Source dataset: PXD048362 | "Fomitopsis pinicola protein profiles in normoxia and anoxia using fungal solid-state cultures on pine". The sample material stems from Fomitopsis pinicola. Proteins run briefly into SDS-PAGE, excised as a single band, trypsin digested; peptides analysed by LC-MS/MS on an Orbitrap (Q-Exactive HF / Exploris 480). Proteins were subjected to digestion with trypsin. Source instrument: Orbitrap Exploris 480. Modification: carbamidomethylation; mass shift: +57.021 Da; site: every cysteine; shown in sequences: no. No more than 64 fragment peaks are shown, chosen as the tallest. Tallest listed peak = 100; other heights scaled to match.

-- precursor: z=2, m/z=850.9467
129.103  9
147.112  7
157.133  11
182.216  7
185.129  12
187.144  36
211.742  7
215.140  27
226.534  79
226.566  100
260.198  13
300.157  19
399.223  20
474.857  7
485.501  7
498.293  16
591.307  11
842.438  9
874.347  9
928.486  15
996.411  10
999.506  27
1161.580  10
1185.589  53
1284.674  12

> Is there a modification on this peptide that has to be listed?
Nope.

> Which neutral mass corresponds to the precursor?
That works out to 1699.879 Da: (m/z − 1.00728) × 2.

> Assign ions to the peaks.
m/z 1185.589: y10
m/z 187.144: a2
m/z 215.140: b2
m/z 999.506: y9
m/z 399.223: b4-H2O
m/z 498.293: b5-H2O
m/z 928.486: y8
m/z 260.198: y2
m/z 1284.674: y11
m/z 591.307: y5
m/z 129.103: y1-H2O
m/z 842.438: precursor-NH3++
m/z 147.112: y1

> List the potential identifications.
TLTTVWASHLSDELK [high]

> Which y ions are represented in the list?
y1, y2, y5, y8, y9, y10 and y11.